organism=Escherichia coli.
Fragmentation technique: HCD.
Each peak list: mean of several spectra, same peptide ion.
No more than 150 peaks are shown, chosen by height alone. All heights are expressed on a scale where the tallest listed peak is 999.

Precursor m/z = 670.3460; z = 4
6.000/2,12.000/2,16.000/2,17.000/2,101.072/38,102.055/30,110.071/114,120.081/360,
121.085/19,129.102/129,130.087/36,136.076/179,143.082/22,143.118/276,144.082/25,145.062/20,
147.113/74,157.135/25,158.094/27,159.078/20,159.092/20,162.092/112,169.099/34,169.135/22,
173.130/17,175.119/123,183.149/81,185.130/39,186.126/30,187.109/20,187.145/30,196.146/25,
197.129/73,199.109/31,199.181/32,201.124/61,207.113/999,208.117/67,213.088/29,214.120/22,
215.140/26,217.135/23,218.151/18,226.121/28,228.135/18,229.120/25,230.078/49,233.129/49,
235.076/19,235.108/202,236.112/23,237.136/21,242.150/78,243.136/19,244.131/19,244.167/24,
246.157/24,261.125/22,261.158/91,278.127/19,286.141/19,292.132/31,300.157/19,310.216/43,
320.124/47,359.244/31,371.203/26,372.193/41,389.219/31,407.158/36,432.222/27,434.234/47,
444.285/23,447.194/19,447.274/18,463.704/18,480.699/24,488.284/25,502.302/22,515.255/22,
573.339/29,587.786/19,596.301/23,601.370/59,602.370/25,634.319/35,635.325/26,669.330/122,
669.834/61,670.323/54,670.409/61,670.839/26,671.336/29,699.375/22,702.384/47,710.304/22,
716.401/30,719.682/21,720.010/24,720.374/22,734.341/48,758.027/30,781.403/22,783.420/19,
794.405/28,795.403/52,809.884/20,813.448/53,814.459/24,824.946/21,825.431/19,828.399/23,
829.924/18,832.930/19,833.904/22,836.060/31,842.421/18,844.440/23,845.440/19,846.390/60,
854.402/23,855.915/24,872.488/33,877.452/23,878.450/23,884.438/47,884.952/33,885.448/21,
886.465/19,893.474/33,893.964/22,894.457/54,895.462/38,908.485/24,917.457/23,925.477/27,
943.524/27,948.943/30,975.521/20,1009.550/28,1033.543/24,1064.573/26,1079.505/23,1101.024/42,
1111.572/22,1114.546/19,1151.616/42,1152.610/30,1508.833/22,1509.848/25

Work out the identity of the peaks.
y1 at 147.11, y2 at 261.16, y3 at 389.22, y4 at 502.30, y5 at 573.34, y8 at 894.46, y10 at 1064.57, y11 at 1151.62, y14 at 1508.83, y17 2+ at 925.48, y20 3+ at 720.37, b2 at 235.11, b3 at 292.13, b4 at 407.16, b12 2+ at 634.32, y1-H2O at 129.10, y1-NH3 at 130.09, y2-NH3 at 244.13, y3-H2O at 371.20, y3-NH3 at 372.19, y4-NH3 2+ at 243.14, y8-NH3 at 877.45, a2 at 207.11, precursor 3+ at 893.47, int(SG) at 145.06, int(AL-CO) at 157.14, int(IS-CO) at 173.13, int(AL) at 185.13, int(IS) at 201.12, int(GIG) at 228.14, int(DI) at 229.12, int(VH) at 237.14, int(LQ) at 242.15, int(GDI) at 286.14, int(PLV) at 310.22, int(FGD) at 320.12, int(PLVH) at 447.27, Q immonium at 101.07, H immonium at 110.07, F immonium at 120.08, F immonium iso1 at 121.09, a2 iso1 at 208.12, b2 iso1 at 236.11, y8-NH3 iso1 at 878.45, y8 iso1 at 895.46, y11 iso1 at 1152.61, y14 iso1 at 1509.85

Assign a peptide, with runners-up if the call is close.
SFGDIPLVHGM(+15.99)PFISGIGIEALQNK plus a sodium ion in place of a proton (+21.982 Da), site not determined
Confidence: high

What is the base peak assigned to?
Ion: a2. m/z: 207.113. Corresponds to the first 2 residues (SF), charge 1+, minus CO.